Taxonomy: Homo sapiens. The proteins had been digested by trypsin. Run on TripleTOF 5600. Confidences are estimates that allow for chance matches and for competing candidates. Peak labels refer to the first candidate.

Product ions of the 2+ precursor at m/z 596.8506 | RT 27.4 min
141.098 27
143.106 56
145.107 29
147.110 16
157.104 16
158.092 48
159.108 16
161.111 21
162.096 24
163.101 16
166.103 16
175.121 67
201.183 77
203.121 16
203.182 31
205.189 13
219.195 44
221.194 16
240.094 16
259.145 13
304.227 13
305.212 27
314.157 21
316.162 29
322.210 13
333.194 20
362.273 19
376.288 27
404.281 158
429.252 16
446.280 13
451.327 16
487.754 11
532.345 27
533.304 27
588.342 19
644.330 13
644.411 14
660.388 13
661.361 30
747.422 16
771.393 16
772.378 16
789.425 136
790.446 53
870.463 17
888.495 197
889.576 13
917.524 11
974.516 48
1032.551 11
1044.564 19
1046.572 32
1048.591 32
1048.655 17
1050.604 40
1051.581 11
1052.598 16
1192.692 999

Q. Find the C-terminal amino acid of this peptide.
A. R, that is, arginine.

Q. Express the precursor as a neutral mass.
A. 1191.687 Da, obtained as 2 × (m/z − 1.00728).

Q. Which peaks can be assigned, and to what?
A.
y1 175.12
y3 333.19
y4 446.28
y5 533.30
y6 661.36
y7 789.43
b1 404.28
b2 532.35
b3 660.39
b4 747.42
b6 917.52
y1-NH3 158.09
y2-NH3 259.15
y3-NH3 316.16
y4-NH3 429.25
y6-NH3 644.33
a1 376.29
parent-NH3++ 588.34
parent 1192.69
intact tag 305.21

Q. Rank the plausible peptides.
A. [iTRAQ8plex]-VQQSLGTR
Probability: 0.99
Lower-ranked matches: none in contention

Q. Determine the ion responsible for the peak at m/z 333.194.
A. You are looking at y3 at m/z 333.194, which corresponds to the last 3 residues (GTR), charge 1+.